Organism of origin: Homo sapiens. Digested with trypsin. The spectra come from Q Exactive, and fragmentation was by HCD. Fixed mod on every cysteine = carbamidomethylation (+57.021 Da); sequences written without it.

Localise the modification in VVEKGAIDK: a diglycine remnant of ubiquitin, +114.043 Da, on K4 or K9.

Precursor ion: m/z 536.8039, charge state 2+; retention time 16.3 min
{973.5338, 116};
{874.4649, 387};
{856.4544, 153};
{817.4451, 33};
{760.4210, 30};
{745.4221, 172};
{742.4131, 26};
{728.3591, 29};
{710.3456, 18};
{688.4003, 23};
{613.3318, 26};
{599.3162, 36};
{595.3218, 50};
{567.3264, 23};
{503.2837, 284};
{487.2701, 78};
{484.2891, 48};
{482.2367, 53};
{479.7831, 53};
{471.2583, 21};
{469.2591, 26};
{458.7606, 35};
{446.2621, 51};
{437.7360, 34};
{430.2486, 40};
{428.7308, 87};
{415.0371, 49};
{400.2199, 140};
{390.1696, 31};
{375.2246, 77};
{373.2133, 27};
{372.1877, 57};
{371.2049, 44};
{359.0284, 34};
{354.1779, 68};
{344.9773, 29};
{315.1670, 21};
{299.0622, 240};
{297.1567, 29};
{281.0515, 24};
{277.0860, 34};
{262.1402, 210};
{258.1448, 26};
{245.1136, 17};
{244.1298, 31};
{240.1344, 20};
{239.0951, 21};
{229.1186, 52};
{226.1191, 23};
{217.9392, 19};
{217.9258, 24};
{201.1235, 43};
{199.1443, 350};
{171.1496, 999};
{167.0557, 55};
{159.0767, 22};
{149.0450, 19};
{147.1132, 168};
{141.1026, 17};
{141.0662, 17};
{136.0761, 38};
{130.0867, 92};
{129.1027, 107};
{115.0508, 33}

Position of the modification: K4. Written out: VVEK(gg)GAIDK. Judged by y1 at 147.1132, y2 at 262.1402 and y5 at 503.2837, the fit is to K4 and not to K9.

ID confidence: 99%
Peak labels:
a2 171.1496
y7 874.4649
b2 199.1443
y5 503.2837
y2 262.1402
y6 745.4221
y1 147.1132
y7-H2O 856.4544
y8 973.5338
y1-H2O 129.1027
y1-NH3 130.0867
y7-H2O^2 428.7308
y8^2 487.2701
y3 375.2246
int. EK(gg)-H2O 354.1779
int. EK(gg) 372.1877
int. VE 229.1186
y4 446.2621
int. K(gg)GAI 484.2891
int. K(gg)GA 371.2049
int. VE-CO 201.1235
y7^2 437.7360
y2-H2O 244.1298
y6^2 373.2133
int. VEK(gg) 471.2583
y2-NH3 245.1136